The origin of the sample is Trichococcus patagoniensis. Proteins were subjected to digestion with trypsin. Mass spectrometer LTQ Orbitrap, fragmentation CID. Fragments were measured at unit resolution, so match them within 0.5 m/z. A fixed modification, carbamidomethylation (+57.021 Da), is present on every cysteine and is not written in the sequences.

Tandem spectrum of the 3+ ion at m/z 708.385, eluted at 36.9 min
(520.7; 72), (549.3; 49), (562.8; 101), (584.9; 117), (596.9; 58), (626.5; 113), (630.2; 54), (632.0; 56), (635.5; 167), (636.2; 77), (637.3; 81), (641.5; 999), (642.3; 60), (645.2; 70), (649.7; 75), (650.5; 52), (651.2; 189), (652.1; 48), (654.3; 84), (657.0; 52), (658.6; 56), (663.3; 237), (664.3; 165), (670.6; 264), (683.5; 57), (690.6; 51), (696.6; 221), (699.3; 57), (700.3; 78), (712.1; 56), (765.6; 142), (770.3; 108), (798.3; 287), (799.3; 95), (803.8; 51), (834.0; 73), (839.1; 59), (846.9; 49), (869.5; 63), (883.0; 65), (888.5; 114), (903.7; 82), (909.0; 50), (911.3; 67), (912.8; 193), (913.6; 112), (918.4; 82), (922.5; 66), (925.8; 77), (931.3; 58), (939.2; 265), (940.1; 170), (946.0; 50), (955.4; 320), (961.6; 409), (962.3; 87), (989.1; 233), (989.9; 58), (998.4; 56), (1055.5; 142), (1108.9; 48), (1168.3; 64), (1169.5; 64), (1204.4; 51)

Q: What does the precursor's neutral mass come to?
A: Evaluating 3 × (m/z − 1.00728) gives 2122.133 Da.

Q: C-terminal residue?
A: Lysine, written K.

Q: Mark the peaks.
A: 651.2 (y6), 798.3 (y7), 911.3 (y8), 998.4 (y9), 1055.5 (y10), 584.9 (y11^2), 770.3 (y14^2), 834.0 (y15^2), 869.5 (y16^2), 912.8 (y17^2), 961.6 (y18^2), 641.5 (y18^3), 670.6 (y19^3), 700.3 (b8), 955.4 (b10), 663.3 (b14^2), 765.6 (b16^2), 846.9 (b17^2), 989.1 (b20^2), 654.3 (b14-H2O^2), 652.1 (y6 isotope), 799.3 (y7 isotope)

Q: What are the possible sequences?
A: GGSPSAKDRVLGSIFGYNAVK, high

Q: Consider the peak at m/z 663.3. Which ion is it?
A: m/z: 663.3 | Ion: b14^2 | Description: the first 14 residues (GGSPSAKDRVLGSI), charge 2+